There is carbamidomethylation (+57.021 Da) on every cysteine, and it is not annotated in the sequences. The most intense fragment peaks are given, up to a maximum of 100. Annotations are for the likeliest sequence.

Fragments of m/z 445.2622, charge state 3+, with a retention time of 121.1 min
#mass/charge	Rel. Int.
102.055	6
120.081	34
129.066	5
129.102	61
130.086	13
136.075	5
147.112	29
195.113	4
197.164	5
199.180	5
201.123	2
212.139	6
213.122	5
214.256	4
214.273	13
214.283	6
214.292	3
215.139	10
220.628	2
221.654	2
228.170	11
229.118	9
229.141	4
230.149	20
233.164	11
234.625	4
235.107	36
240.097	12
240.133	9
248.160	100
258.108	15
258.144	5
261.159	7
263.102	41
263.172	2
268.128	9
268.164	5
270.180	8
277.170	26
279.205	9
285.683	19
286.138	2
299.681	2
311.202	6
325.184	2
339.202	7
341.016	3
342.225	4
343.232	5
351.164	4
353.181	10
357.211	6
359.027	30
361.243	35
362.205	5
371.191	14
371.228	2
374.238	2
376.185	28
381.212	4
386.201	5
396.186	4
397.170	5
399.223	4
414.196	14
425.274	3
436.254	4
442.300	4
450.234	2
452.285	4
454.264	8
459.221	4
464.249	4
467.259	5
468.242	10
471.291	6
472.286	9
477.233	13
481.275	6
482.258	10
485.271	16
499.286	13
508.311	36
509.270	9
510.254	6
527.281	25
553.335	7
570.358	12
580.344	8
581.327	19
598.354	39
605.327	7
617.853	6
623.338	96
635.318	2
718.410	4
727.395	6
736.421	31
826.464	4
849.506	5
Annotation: 147.112 [y1 +K]; 248.160 [y2 +T]; 361.243 [y3 +I]; 508.311 [y4 +F]; 623.338 [y5 +D]; 736.421 [y6 +I]; 849.506 [y7 +L]; 617.853 [y10^2+ +KEQ]; 228.170 [b2 +VK]; 357.211 [b3 +E]; 485.271 [b4 +Q]; 598.354 [b5 +L]; 299.681 [b5^2+]; 826.464 [b7 +ID]; 129.102 [y1-H2O]; 130.086 [y1-NH3]; 230.149 [y2-H2O]; 343.232 [y3-H2O]; 605.327 [y5-H2O]; 718.410 [y6-H2O]; 339.202 [b3-H2O]; 467.259 [b4-H2O]; 468.242 [b4-NH3]; 234.625 [b4-NH3^2+]; 580.344 [b5-H2O]; 581.327 [b5-NH3]; 570.358 [a5]; 201.123 [int ID-CO]; 215.139 [int IT]; 229.118 [int ID]; 233.164 [int FI-CO]; 235.107 [int DF-CO]; 240.097 [int EQ-H2O]; 240.133 [int KE-H2O]; 258.108 [int EQ]; 258.144 [int KE]; 261.159 [int FI]; 263.102 [int DF]; 353.181 [int EQL-H2O]; 362.205 [int FIT]; 371.191 [int EQL]; 376.185 [int IDF]; 386.201 [int KEQ]; 477.233 [int DFIT]; 499.286 [int KEQL]; 102.055 [immonium E]; 120.081 [immonium F]
Candidates, best first: {"VKEQLIDFITK": "high"}
Modified residues: none
Chemical formula: C62H104N14O18
Calculated monoisotopic mass: 1332.7653 Da
Precursor error: -0.4 ppm
Share of listed intensity explained: 71%
Cleavages seen: 10 of 10
Measured neutral mass: 1332.765 Da
Order taken from the database: none

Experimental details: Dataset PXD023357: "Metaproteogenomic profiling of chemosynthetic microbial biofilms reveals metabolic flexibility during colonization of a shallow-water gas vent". The peptides come from proteins digested with trypsin.